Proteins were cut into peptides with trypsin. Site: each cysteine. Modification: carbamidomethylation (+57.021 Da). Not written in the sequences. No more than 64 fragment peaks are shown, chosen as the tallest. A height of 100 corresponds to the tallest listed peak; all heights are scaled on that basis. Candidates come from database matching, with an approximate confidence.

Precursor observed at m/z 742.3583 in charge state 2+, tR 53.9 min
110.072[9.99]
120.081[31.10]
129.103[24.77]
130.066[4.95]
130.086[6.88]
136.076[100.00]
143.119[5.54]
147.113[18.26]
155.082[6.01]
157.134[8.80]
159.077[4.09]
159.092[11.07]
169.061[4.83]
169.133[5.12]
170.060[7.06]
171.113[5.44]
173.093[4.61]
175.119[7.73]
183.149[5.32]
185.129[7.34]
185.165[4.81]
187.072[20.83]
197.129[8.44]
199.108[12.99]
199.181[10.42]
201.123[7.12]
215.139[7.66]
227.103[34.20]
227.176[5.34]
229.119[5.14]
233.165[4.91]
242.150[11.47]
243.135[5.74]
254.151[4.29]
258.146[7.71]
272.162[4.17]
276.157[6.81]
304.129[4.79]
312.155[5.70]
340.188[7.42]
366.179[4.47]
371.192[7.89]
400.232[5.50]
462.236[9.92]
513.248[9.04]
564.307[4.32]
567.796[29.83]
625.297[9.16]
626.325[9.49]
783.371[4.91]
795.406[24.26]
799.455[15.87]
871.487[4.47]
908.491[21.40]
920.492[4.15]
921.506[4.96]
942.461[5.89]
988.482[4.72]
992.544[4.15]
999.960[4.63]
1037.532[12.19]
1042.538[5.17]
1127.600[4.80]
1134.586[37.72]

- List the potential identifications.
  EGYPEIGLYWEK
Posterior probability: 0.99
Other possibilities: none found

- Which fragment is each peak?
  129.103 -> y1-H2O; 130.086 -> y1-NH3; 136.076 -> immonium Y; 143.119 -> internal-IG-CO; 147.113 -> y1; 159.077 -> a2; 159.092 -> immonium W; 169.061 -> b2-H2O; 171.113 -> internal-IG; 187.072 -> b2; 199.108 -> internal-PE-CO; 215.139 -> internal-EI-CO; 227.103 -> internal-PE; 243.135 -> internal-EI; 258.146 -> y2-H2O; 276.157 -> y2; 340.188 -> internal-PEI; 462.236 -> y3; 567.796 -> y9^2; 625.297 -> y4; 795.406 -> y6; 908.491 -> y7; 1037.532 -> y8; 1134.586 -> y9